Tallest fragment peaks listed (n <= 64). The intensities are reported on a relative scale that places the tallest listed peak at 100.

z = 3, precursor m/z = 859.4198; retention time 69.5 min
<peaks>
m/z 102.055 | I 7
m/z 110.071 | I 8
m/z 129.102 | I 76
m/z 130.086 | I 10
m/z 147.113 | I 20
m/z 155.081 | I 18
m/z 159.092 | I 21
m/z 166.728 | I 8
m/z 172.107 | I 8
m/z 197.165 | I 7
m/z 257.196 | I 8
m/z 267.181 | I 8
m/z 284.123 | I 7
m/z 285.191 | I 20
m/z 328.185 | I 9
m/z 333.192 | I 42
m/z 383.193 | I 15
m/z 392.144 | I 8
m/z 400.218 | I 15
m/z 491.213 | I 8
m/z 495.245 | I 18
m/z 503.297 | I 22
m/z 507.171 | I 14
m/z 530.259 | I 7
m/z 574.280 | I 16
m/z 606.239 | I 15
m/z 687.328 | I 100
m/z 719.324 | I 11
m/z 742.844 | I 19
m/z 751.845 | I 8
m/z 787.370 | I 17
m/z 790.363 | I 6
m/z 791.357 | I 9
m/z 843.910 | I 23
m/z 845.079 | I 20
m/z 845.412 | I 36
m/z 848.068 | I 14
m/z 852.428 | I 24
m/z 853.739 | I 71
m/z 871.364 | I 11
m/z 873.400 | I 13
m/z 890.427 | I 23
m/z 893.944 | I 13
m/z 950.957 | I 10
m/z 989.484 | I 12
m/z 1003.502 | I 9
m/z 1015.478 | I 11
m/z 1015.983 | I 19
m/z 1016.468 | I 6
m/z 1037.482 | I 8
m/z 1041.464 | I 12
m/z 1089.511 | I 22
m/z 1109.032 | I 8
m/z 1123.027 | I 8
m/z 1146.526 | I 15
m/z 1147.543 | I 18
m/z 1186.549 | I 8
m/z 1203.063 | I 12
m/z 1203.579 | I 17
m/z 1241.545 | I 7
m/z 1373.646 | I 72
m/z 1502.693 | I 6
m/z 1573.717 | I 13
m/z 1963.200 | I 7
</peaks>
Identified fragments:
147.113: y1
333.192: y2
503.297: y4
852.428: y7
989.484: y8
495.245: y8++
1147.543: y10
574.280: y10++
1373.646: y12
687.328: y12++
1502.693: y13
751.845: y13++
1573.717: y14
787.370: y14++
843.910: y15++
950.957: y17++
1015.478: y18++
1146.526: y20++
1203.063: y21++
172.107: b1
285.191: b2
400.218: b3
791.357: b6
890.427: b7
1003.502: b8
1203.579: b10
1037.482: b18++
129.102: y1-H2O
130.086: y1-NH3
742.844: y13-H2O++
267.181: b2-H2O
530.259: b4-NH3
873.400: b7-NH3
1186.549: b10-NH3
257.196: a2
853.739: p-NH3+++
284.123: internal PEG
328.185: internal DVI
392.144: internal DFE
491.213: internal FEDV
507.171: internal DFED
102.055: immonium E
110.071: immonium H
159.092: immonium W
1015.983: y18++ 13C
First choice: (+43.01)-KIDFEDVIAEPEGTHSFDGIWK [99%]
Mods: carbamylation on the N-terminus | Formula: C117H170N28O38 | Calculated monoisotopic mass: 2575.2231 Da | Mass error: +5.6 ppm | Matched intensity: 78% | Backbone bonds with an ion: 16 of 21 | From protein: Caveolin-1 (CAV1, Q03135) | Residues: 65-86

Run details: This one is from Homo sapiens. Sample details: clinical group: histologically normal; time: adult; material: lung; extract: basic reversed-phase peptide fractionation; method: basic reversed-phase fractionation, LTQ Orbitrap Velos; fraction: 12. How were the ions fragmented? By HCD.